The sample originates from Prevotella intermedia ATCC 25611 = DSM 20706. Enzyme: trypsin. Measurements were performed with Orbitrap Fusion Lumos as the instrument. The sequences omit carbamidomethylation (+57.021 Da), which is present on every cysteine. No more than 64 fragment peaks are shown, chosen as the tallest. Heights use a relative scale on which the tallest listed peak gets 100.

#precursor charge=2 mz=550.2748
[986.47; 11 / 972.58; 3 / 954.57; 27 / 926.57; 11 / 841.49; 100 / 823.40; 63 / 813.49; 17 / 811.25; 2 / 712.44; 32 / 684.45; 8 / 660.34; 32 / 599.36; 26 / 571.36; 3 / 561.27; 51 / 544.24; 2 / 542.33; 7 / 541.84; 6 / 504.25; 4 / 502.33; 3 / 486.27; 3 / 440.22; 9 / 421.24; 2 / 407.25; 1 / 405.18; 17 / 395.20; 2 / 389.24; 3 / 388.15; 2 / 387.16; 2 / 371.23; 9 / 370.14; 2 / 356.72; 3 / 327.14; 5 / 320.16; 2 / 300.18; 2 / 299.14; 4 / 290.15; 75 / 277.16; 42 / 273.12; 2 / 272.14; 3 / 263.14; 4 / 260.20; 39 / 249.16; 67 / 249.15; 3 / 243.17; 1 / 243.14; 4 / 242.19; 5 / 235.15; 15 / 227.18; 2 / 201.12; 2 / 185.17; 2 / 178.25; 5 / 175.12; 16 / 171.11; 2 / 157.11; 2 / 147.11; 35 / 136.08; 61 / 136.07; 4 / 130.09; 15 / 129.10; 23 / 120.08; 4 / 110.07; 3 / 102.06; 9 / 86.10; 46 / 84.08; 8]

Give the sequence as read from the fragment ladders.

The neutral mass is 1098.535 Da for the 2+ precursor at m/z 550.2748.

Here is the y series, read from the C-terminus and starting from water plus a proton (19.018):
y1 175.12: +156.10 = R
y2 290.15: +115.03 = D
y3 405.18: +115.03 = a gap consistent with D
y4 504.25: +99.07 = V
y5 561.27: +57.02 = G
y6 660.34: +99.07 = V
y7 823.40: +163.06 = Y
y8 986.47: +163.07 = Y
The gap from the last y ion to the whole peptide (MH+) is 113.07, which corresponds to L/I

Beginning at a proton (1.007), read the b ions from the N-terminus:
b2 277.16: +276.15 = a gap that may be L/I + Y (this step gives no order)
b3 440.22: +163.06 = Y

Putting the steps together: LYYVGV(115.03 Da)DR. This is not a full sequence. I and L are not distinguished.

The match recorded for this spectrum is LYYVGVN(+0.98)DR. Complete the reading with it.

- N(+0.98): calculated 115.027, observed 115.03
The peptide's calculated mass is 1098.535 Da.

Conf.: high, 99%
Ions assigned: 86.10: immonium L/I, 136.08: immonium Y, 157.11: y1-H2O, 175.12: y1, 235.15: internal-YV-CO, 249.16: a2, 263.14: internal-YV, 272.14: y2-H2O, 273.12: y2-NH3, 277.16: b2, 290.15: y2, 299.14: internal-YY-CO, 320.16: internal-YVG, 327.14: internal-YY, 387.16: y3-H2O, 388.15: y3-NH3, 405.18: y3, 440.22: b3, 504.25: y4, 544.24: y5-NH3, 561.27: y5, 660.34: y6, 823.40: y7, 986.47: y8